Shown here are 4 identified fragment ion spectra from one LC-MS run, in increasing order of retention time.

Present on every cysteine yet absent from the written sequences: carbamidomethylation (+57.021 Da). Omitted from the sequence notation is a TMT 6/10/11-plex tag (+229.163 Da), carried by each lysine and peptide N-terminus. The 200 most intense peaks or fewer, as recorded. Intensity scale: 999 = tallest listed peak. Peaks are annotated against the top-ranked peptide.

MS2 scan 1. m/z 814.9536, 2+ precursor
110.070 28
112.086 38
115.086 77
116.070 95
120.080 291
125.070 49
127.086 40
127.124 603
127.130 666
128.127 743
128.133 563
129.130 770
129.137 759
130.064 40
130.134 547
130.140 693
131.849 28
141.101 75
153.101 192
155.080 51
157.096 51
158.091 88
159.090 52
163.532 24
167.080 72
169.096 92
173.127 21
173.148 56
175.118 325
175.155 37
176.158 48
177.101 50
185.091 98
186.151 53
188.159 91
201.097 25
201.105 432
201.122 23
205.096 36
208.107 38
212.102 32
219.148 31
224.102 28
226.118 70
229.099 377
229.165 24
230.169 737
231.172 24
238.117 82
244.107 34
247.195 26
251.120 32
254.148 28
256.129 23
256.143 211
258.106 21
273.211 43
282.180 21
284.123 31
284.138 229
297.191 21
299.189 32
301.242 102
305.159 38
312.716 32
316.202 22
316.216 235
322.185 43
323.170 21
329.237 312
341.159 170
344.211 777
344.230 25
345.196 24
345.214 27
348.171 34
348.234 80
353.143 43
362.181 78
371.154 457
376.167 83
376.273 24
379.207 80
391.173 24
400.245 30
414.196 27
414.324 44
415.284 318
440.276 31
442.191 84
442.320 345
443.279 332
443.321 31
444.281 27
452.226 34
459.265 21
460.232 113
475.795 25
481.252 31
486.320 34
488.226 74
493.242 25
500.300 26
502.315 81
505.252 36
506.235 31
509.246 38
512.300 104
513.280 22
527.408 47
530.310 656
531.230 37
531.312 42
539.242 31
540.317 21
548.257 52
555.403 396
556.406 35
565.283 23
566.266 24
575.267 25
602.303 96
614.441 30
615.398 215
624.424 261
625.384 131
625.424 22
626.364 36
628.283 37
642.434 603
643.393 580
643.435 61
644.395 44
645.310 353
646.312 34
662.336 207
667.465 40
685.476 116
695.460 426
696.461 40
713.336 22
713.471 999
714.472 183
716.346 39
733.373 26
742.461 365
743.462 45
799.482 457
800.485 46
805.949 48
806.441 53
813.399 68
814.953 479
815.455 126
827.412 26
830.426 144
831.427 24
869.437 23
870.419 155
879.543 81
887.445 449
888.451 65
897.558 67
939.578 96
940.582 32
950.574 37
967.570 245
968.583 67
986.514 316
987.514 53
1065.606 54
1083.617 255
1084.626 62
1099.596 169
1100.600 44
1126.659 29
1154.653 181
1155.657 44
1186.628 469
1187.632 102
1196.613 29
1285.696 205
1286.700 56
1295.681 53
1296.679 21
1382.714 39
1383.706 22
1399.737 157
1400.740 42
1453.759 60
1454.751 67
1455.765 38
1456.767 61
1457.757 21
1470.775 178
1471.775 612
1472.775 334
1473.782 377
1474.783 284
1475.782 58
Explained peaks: 175.118 y1, 322.185 y2, 379.207 y3, 565.283 y4, 662.336 y5, 733.373 y6, 830.426 y7, 887.445 y8, 986.514 y9, 1099.596 y10, 1186.628 y11, 1285.696 y12, 344.211 b1, 443.279 b2, 530.310 b3, 643.393 b4, 742.461 b5, 799.482 b6, 967.570 b8, 158.091 y1-NH3, 305.159 y2-NH3, 362.181 y3-NH3, 548.257 y4-NH3, 645.310 y5-NH3, 716.346 y6-NH3, 870.419 y8-NH3, 512.300 b3-H2O, 513.280 b3-NH3, 625.384 b4-H2O, 626.364 b4-NH3, 316.216 a1, 415.284 a2, 502.315 a3, 615.398 a4, 939.578 a8, 805.949 precursor-H2O++, 806.441 precursor-NH3++, 814.953 precursor++, 127.086 int. GP-CO, 141.101 int. PA-CO, 155.080 int. GP, 157.096 int. VG, 169.096 int. PA, 173.127 int. SL-CO, 177.101 int. GF-CO, 201.122 int. SL, 205.096 int. GF, 226.118 int. GPA, 244.107 int. WG, 254.148 int. VGP, 256.143 int. PW-CO, 284.138 int. PW, 323.170 int. GPAP, 341.159 int. PWG, 391.173 int. WGF, 452.226 int. PAPW, 488.226 int. PWGF, 509.246 int. PAPWG, 112.086 imm(R-NH3), 120.080 imm(F), 159.090 imm(W), 230.169 whole tag, 127.124 reporter ion, 127.130 reporter ion, 128.127 reporter ion, 128.133 reporter ion, 129.130 reporter ion, 129.137 reporter ion, 130.134 reporter ion, 130.140 reporter ion, 231.172 whole tag isotope, 345.214 b1 isotope, 444.281 b2 isotope, 531.312 b3 isotope, 644.395 b4 isotope, 646.312 y5-NH3 isotope, 743.462 b5 isotope, 800.485 b6 isotope, 815.455 precursor++ isotope, 831.427 y7 isotope, 888.451 y8 isotope, 940.582 a8 isotope, 987.514 y9 isotope, 1100.600 y10 isotope, 1187.632 y11 isotope, 1286.700 y12 isotope
Likeliest peptide: NVSLVGPAPWGFR [confident]
Mods: only the fixed ones; Backbone bonds with an ion: 12 of 12; Neutral mass: 1627.893 Da; Order not fixed by the main ion series: none

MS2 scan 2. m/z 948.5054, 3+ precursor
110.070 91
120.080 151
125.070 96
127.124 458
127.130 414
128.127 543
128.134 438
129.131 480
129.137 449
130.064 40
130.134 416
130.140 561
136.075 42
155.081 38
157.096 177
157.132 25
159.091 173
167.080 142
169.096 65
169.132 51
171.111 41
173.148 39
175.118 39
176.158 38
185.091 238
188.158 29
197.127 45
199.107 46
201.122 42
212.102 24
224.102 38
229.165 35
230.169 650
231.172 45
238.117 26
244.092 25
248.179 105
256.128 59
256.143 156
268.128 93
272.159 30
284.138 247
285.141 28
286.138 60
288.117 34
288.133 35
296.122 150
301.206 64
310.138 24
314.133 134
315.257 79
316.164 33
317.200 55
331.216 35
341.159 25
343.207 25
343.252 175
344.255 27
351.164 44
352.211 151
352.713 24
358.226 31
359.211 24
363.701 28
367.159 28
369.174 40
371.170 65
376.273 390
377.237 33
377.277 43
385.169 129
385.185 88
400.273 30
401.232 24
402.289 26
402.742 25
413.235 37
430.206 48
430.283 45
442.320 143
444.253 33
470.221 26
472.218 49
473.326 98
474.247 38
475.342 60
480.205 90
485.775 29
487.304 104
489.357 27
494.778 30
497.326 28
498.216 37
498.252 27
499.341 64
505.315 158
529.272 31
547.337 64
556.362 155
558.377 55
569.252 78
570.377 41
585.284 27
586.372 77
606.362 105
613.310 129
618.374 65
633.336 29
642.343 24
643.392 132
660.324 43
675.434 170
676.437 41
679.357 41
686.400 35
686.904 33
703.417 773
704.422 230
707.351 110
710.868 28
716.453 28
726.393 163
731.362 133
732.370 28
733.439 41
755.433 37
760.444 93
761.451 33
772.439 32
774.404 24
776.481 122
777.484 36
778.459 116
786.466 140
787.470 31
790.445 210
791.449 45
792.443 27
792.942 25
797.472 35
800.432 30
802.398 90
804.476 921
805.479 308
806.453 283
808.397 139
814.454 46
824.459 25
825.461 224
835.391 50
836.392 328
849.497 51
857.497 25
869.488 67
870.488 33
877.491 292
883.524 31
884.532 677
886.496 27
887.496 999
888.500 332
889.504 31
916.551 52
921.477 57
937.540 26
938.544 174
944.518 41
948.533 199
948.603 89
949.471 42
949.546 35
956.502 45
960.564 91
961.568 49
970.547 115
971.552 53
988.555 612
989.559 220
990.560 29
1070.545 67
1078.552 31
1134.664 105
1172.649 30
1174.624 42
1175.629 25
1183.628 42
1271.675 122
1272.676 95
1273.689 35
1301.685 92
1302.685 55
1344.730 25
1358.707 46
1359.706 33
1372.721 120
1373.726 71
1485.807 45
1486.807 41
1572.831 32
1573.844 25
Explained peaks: 376.273 y1, 505.315 y2, 606.362 y3, 703.417 y4, 352.211 y4++, 790.445 y5, 887.496 y6, 444.253 y6++, 494.778 y7++, 1174.624 y8, 1271.675 y9, 1358.707 y10, 343.252 b1, 442.320 b2, 499.341 b3, 556.362 b4, 804.476 b6, 988.555 b8, 1172.649 b10, 1301.685 b11, 1372.721 b12, 1485.807 b13, 1572.831 b14, 487.304 y2-H2O, 343.207 y4-H2O++, 772.439 y5-H2O, 869.488 y6-H2O, 485.775 y7-H2O++, 786.466 b6-H2O, 883.524 b7-H2O, 970.547 b8-H2O, 315.257 a1, 776.481 a6, 960.564 a8, 1273.689 a11, 1344.730 a12, 157.096 int. VG, 167.080 int. PS-H2O, 171.111 int. TP-CO, 185.091 int. PS, 199.107 int. TP, 201.122 int. IS, 256.143 int. PW-CO, 268.128 int. TPS-H2O, 272.159 int. AIS, 284.138 int. PW, 286.138 int. TPS, 288.117 int. SEA, 288.133 int. WT, 296.122 int. PSE-H2O, 314.133 int. PSE, 369.174 int. PSPS, 371.170 int. SPW, 385.169 int. PSEA, 385.185 int. PWT, 472.218 int. SPWT, 498.216 int. PSPSE, 498.252 int. PSEAI, 569.252 int. PSPSEA, 585.284 int. PSEAIS, 120.080 imm(F), 159.091 imm(W), 230.169 whole tag, 127.124 reporter ion, 127.130 reporter ion, 128.127 reporter ion, 128.134 reporter ion, 129.131 reporter ion, 129.137 reporter ion, 130.134 reporter ion, 130.140 reporter ion, 231.172 whole tag isotope, 285.141 int. PW isotope, 344.255 b1 isotope, 352.713 y4++ isotope, 377.277 y1 isotope, 704.422 y4 isotope, 777.484 a6 isotope, 787.470 b6-H2O isotope, 791.449 y5 isotope, 805.479 b6 isotope, 870.488 y6-H2O isotope, 888.500 y6 isotope, 889.504 y6 2nd isotope, 961.568 a8 isotope, 971.552 b8-H2O isotope, 989.559 b8 isotope, 990.560 b8 2nd isotope, 1175.629 y8 isotope, 1272.676 y9 isotope, 1302.685 b11 isotope, 1359.706 y10 isotope, 1373.726 b12 isotope, 1486.807 b13 isotope, 1573.844 b14 isotope
Likeliest peptide: IVGGFTPSPSEAISPWTPSPTEK [confident]
Mods: only the fixed ones; Backbone bonds with an ion: 19 of 22; Neutral mass: 2842.494 Da; Order not fixed by the main ion series: F5-T6, P7-S8, P9-S10

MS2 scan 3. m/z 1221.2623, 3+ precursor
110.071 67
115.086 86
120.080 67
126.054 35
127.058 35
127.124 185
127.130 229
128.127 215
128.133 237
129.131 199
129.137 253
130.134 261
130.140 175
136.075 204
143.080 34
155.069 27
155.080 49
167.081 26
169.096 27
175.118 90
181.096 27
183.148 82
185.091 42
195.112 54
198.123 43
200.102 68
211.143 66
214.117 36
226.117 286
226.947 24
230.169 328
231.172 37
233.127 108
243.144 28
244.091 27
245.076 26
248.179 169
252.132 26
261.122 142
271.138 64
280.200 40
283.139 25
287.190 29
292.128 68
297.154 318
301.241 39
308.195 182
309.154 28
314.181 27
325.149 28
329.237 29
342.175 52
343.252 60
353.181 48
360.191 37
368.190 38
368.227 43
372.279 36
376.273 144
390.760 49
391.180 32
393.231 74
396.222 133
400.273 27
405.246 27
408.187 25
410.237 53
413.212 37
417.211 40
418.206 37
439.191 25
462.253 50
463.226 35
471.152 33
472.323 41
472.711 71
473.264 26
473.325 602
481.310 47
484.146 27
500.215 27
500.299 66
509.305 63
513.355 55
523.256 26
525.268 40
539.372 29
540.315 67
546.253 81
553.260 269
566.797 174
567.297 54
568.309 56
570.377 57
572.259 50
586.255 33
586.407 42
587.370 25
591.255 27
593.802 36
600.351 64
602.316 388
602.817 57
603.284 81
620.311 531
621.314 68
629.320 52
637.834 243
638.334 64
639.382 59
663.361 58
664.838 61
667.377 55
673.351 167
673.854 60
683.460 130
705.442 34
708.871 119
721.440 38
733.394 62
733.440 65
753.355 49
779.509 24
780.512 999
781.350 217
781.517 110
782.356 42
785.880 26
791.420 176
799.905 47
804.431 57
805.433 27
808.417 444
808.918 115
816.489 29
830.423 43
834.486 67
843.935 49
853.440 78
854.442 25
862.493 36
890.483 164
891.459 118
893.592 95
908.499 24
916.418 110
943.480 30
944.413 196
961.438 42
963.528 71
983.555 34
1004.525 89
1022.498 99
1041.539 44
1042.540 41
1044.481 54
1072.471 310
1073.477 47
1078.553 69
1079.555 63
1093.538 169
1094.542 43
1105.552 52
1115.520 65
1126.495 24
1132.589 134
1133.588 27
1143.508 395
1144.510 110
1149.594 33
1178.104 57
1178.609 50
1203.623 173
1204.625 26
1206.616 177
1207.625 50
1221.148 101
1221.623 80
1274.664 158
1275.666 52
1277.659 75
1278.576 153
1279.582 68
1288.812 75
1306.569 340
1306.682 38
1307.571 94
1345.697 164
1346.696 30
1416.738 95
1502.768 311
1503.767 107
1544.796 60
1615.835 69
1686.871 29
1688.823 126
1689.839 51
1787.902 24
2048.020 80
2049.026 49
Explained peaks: 175.118 y1, 523.256 y5, 620.311 y6, 733.394 y7, 804.431 y8, 891.459 y9, 1022.498 y10, 1093.538 y11, 1206.616 y12, 1277.659 y13, 1502.768 y15, 1688.823 y17, 1787.902 y18, 2048.020 y20, 1178.104 y23++, 393.231 b1, 553.260 b2, 781.350 b4, 944.413 b5, 1072.471 b6, 1143.508 b7, 1306.569 b8, 603.284 y6-NH3, 525.268 a2, 753.355 a4, 916.418 a5, 1044.481 a6, 1115.520 a7, 1278.576 a8, 226.117 int. PGA, 283.139 int. PGAG, 292.128 int. AGY, 297.154 int. PQA, 308.195 int. PPL, 360.191 int. PYV, 405.246 int. PPLP, 410.237 int. PQAL, 417.211 int. PYVG, 546.253 int. PYVGE, 568.309 int. PPLPY, 591.255 int. PMYQA, 667.377 int. PPLPYV, 136.075 imm(Y), 230.169 whole tag, 127.124 reporter ion, 127.130 reporter ion, 128.127 reporter ion, 128.133 reporter ion, 129.131 reporter ion, 129.137 reporter ion, 130.134 reporter ion, 130.140 reporter ion, 231.172 whole tag isotope, 621.314 y6 isotope, 782.356 b4 isotope, 805.433 y8 isotope, 1073.477 b6 isotope, 1094.542 y11 isotope, 1144.510 b7 isotope, 1178.609 y23++ isotope, 1207.625 y12 isotope, 1279.582 a8 isotope, 1307.571 b8 isotope, 1503.767 y15 isotope, 1689.839 y17 isotope, 2049.026 y20 isotope
Likeliest peptide: YCPMYQAYPPLPYVGEPQALAMSAIPGAGYR with an M+1 precursor [confident]
Mods: only the fixed ones; Backbone bonds with an ion: 21 of 30; Neutral mass: 3660.765 Da (M+1 peak); Order not fixed by the main ion series: P3-M4, P9-L11, P12-Y13, G15-E16, P17-Q18, G27-Y30

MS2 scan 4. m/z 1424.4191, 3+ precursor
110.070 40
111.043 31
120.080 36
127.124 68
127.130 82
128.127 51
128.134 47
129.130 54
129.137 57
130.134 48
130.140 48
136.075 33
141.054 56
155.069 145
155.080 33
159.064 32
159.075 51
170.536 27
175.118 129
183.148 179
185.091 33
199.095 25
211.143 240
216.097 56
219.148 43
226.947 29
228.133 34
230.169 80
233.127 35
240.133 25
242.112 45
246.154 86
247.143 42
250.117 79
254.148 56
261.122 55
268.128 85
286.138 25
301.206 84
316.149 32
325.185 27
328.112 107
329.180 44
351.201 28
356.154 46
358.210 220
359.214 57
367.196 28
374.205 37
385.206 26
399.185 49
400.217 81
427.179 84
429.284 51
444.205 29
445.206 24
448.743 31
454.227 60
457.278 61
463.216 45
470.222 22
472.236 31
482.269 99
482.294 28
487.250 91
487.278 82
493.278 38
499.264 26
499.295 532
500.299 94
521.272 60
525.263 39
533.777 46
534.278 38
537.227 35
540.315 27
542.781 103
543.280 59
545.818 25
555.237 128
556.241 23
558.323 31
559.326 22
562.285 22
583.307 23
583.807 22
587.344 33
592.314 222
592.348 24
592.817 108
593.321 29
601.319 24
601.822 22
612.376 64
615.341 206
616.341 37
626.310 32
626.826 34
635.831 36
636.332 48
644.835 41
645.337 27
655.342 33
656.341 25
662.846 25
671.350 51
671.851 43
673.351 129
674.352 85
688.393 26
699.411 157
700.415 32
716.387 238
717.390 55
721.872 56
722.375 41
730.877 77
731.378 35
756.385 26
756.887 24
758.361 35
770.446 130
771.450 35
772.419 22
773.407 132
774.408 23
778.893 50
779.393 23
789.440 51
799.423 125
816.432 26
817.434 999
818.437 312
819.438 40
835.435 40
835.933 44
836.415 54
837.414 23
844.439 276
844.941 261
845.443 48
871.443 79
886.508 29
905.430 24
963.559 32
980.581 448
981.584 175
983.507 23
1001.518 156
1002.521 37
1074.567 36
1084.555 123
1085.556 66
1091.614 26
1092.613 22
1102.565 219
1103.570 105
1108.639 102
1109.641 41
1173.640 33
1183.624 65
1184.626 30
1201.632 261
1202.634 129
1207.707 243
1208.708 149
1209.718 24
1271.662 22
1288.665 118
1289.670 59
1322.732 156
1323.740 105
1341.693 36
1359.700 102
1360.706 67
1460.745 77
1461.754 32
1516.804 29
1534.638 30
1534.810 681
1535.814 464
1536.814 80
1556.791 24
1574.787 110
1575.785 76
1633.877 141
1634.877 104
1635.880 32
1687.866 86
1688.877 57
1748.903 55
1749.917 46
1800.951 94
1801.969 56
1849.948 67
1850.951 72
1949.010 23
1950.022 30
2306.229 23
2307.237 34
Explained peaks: 175.118 y1, 246.154 y2, 499.295 y5, 612.376 y6, 699.411 y7, 770.446 y8, 980.581 y10, 1108.639 y11, 1207.707 y12, 1322.732 y13, 1534.810 y15, 1633.877 y16, 1748.903 y17, 1849.948 y18, 1949.010 y19, 2306.229 y22, 301.206 b1, 487.278 b2, 615.341 b3, 716.387 b4, 817.434 b5, 1001.518 b7, 1102.565 b8, 1201.632 b9, 1288.665 b10, 1359.700 b11, 1460.745 b12, 1574.787 b13, 1687.866 b14, 1800.951 b15, 482.269 y5-NH3, 963.559 y10-NH3, 1091.614 y11-NH3, 545.818 y11-H2O++, 1516.804 y15-H2O, 799.423 b5-H2O, 983.507 b7-H2O, 1084.555 b8-H2O, 1183.624 b9-H2O, 1341.693 b11-H2O, 1556.791 b13-H2O, 587.344 a3, 688.393 a4, 789.440 a5, 1074.567 a8, 1173.640 a9, 155.080 int. PG, 159.075 int. SA, 183.148 int. PI-CO, 185.091 int. PS, 211.143 int. PI, 216.097 int. TN, 219.148 int. FV-CO, 228.133 int. NL, 233.127 int. YP-CO, 247.143 int. FV, 254.148 int. PGV, 261.122 int. YP, 268.128 int. TPS-H2O, 286.138 int. TPS, 316.149 int. VTD, 325.185 int. VQP, 328.112 int. PDD, 329.180 int. TNL, 358.210 int. PIF, 374.205 int. IYP, 385.206 int. PSTV, 400.217 int. ATNL, 427.179 int. DVPD, 457.278 int. PIFV, 463.216 int. FVTD, 472.236 int. PSTVS, 482.294 int. PIASL, 521.272 int. YPIF, 555.237 int. PDDVQ, 558.323 int. PIFVT, 673.351 int. PIFVTD, 120.080 imm(F), 136.075 imm(Y), 230.169 whole tag, 127.124 reporter ion, 127.130 reporter ion, 128.127 reporter ion, 128.134 reporter ion, 129.130 reporter ion, 129.137 reporter ion, 130.134 reporter ion, 130.140 reporter ion, 359.214 int. PIF isotope, 500.299 y5 isotope, 556.241 int. PDDVQ isotope, 559.326 int. PIFVT isotope, 616.341 b3 isotope, 674.352 int. PIFVTD isotope, 700.415 y7 isotope, 717.390 b4 isotope, 771.450 y8 isotope, 818.437 b5 isotope, 819.438 b5 2nd isotope, 981.584 y10 isotope, 1002.521 b7 isotope, 1085.556 b8-H2O isotope, 1092.613 y11-NH3 isotope, 1103.570 b8 isotope, 1109.641 y11 isotope, 1184.626 b9-H2O isotope, 1202.634 b9 isotope, 1208.708 y12 isotope, 1209.718 y12 2nd isotope, 1289.670 b10 isotope, 1323.740 y13 isotope, 1360.706 b11 isotope, 1461.754 b12 isotope, 1535.814 y15 isotope, 1536.814 y15 2nd isotope, 1575.785 b13 isotope, 1634.877 y16 isotope, 1635.880 y16 2nd isotope, 1688.877 b14 isotope, 1749.917 y17 isotope, 1801.969 b15 isotope, 1850.951 y18 isotope, 1950.022 y19 isotope, 2307.237 y22 isotope
Likeliest peptide: AWQTTPSTVSATNLIYPIFVTDVPDDVQPIASLPGVAR with an M+2 precursor [confident]
Mods: only the fixed ones; Backbone bonds with an ion: 30 of 37; Neutral mass: 4270.235 Da (M+2 peak); Order not fixed by the main ion series: P6-S7, P17-F19, P24-D25, P29-I30, P34-V36

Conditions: For digestion, trypsin was used. Precursors were fragmented using HCD.